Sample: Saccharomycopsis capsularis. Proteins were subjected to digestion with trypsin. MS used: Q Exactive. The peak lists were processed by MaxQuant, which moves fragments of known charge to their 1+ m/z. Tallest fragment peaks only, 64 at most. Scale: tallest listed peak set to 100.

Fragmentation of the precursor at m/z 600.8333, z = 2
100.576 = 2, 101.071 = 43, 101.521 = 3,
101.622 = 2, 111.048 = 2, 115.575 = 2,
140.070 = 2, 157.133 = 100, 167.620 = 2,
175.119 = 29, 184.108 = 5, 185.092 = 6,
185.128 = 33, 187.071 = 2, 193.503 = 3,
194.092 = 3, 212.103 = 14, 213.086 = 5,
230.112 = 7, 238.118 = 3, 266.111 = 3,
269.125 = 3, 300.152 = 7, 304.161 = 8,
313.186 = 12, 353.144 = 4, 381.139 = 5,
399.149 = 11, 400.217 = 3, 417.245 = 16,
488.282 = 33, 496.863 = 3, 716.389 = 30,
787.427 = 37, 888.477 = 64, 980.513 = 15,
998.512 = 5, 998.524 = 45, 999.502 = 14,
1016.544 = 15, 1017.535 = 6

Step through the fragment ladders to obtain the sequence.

Precursor record: m/z 600.8333 | charge 2+ | neutral mass 1199.652 Da.

In the y series, reading runs from the C-terminus and begins at water plus a proton (19.018):
y1 175.119: +156.101 = R
y2 304.161: +129.042 = E
y3 417.245: +113.084 = L/I
y4 488.282: +71.037 = A
y6 716.389: +228.107 = a gap (could be D + L/I, or E + V, or M + P, in either order)
y7 787.427: +71.038 = A
y8 888.477: +101.050 = T
y9 1016.544: +128.067 = Q
Remainder from the last y ion to MH+: 184.12 = a gap (could be A + L/I, in either order)

b series (read from the N-terminus; start 1.007, a proton):
b2 185.128: +184.121 = a gap (could be A + L/I, in either order)
b3 313.186: +128.058 = Q

These steps get as far as [184.121 Da]QTA[228.107 Da]ALER, leaving the gaps open. I and L are not distinguished.

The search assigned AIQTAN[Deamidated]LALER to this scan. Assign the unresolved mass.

Gap 184.121 -> AI (184.121)
Gap 228.107 -> N[Deamidated]L (228.111)
Peptide mass: 1199.651 Da (calculated).

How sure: 0.98
Identified fragments: 175.119 [y1], 304.161 [y2], 417.245 [y3], 488.282 [y4], 716.389 [y6], 787.427 [y7], 888.477 [y8], 1016.544 [y9], 185.128 [b2], 313.186 [b3], 400.217 [y3-NH3], 998.524 [y9-H2O], 999.502 [y9-NH3], 157.133 [a2], 187.071 [int. AN[Deamidated]], 212.103 [int. QT-H2O], 230.112 [int. QT], 300.152 [int. AN[Deamidated]L], 101.071 [imm. Q]